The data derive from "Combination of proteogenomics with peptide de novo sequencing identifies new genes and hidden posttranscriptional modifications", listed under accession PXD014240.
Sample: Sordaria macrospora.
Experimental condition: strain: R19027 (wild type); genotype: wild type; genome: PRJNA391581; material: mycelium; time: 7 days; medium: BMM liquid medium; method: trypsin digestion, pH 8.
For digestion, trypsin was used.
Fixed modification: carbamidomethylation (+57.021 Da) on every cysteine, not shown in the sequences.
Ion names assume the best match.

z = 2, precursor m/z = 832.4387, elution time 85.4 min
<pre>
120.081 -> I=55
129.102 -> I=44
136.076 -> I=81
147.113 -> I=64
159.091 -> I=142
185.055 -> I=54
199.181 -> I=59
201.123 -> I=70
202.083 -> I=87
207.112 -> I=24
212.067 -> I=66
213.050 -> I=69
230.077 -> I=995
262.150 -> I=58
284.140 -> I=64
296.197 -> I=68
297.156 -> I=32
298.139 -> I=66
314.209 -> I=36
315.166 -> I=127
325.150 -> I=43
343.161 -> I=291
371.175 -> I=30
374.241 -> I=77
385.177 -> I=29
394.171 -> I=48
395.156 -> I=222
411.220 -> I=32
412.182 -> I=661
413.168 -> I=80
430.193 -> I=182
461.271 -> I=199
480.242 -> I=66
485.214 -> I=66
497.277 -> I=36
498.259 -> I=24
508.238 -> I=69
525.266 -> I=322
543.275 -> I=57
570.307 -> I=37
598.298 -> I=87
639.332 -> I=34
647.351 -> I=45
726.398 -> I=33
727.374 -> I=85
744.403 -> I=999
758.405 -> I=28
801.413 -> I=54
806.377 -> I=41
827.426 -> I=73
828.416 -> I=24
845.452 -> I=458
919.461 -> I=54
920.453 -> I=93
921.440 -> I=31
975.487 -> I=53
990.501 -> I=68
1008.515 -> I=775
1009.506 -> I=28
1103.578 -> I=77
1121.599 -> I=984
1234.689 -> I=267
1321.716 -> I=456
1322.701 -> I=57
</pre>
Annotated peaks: y(1)-H2O+ 129.102; Y immonium 136.076; y(1)+ 147.113; W immonium 159.091; internal-IS 201.123; a(2)+ 202.083; b(2)-H2O+ 212.067; b(2)-NH3+ 213.050; b(2)+ 230.077; internal-PW 284.140; internal-ISI-H2O 296.197; internal-ISI 314.209; a(3)+ 315.166; b(3)-H2O+ 325.150; b(3)+ 343.161; y(3)+ 374.241; b(4)-H2O+ 412.182; b(4)-NH3+ 413.168; b(4)+ 430.193; y(4)+ 461.271; internal-PWSN 485.214; b(5)-H2O+ 525.266; b(5)+ 543.275; internal-PWSNL 598.298; b(6)-NH3+ 639.332; y(5)+ 647.351; y(6)-H2O+ 726.398; y(6)-NH3+ 727.374; y(6)+ 744.403; b(7)-H2O+ 801.413; y(7)+ 845.452; y(8)-H2O+ 990.501; y(8)+ 1008.515; y(9)-H2O+ 1103.578; y(9)+ 1121.599; y(10)+ 1234.689; y(11)+ 1321.716
Proposed peptide: DNISIIYTPWSNLK
P(correct): 0.99
Other contenders: -
Modifications: none
Formula: C77H118N18O23
Error: +0.7 ppm
Explained intensity: 85%
Cleavages seen: 11 of 13
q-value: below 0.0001
From protein: NFACT RNA-binding domain-containing protein (SMACR_06741, A0A8S8ZR80)
Residues: 106-119
Taxon: Sordaria macrospora
Neutral mass: 1662.863 Da
Residues whose order the peaks leave open: D1-N2, N12-L13